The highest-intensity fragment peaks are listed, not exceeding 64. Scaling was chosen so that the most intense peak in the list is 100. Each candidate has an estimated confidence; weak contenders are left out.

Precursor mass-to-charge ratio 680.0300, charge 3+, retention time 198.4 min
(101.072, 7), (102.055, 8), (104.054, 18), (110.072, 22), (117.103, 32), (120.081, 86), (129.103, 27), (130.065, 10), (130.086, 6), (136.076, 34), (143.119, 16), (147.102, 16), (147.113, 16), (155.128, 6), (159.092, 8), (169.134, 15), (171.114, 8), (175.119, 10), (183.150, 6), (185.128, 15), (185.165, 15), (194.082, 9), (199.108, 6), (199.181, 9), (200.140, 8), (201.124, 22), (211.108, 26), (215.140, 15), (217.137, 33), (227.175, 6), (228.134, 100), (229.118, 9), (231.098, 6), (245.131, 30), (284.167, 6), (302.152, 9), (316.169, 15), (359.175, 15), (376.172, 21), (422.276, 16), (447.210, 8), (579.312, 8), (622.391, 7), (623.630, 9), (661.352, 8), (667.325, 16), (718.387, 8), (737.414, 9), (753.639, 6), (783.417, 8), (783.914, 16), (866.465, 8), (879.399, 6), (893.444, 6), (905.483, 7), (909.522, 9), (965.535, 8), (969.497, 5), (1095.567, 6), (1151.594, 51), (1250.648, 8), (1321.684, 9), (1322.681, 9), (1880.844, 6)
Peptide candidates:
1) VQMIMLAVGEVEDSIFKK with an M+1 precursor 0.90
Mods: none
Molecular formula: C91H153N21O27S2
Explained intensity: 67%
Protein: 5'-3' exoribonuclease 2 (XRN2, Q9H0D6)
Location: 389-406
Precursor neutral mass: 2037.068 Da (M+1 peak)
Order not shown by the fragments: M5-L6, G9-E10, S14-I15, F16-K17
Labelled peaks: 101.07 Imm-Q | 102.06 Imm-E | 104.05 Imm-M | 120.08 Imm-F | 129.10 y1-18 | 130.09 y1-17 | 143.12 internal AV-28 | 147.11 y1 | 171.11 internal AV | 185.13 internal LA | 200.14 a2 | 201.12 internal SI | 211.11 b2-17 | 217.14 internal MI-28 | 228.13 b2 | 229.12 internal EV | 245.13 internal MI | 316.17 internal MLA | 359.18 b3 | 376.17 internal MIM | 422.28 y3 | 622.39 y5 | 661.35 y12^2 | 737.41 y6 | 783.42 y14^2 | 783.91 y14^2 M+1 | 866.47 y7 | 905.48 y16^2 | 965.54 y8 | 969.50 y17^2 | 1151.59 y10 | 1250.65 y11 | 1321.68 y12 | 1322.68 y12 M+1

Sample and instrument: Sample origin: Homo sapiens. Proteome characterization of organ-confined prostate tumors and adjacent non-malignant prostate tissue from formalin-fixed paraffin-embedded radical prostatectomy specimens, quantified against a Super-SILAC spike-in standard. This part holds six samples, each fractionated into six strong anion exchange fractions. The proteins underwent trypsin digestion. Fragmentation | HCD.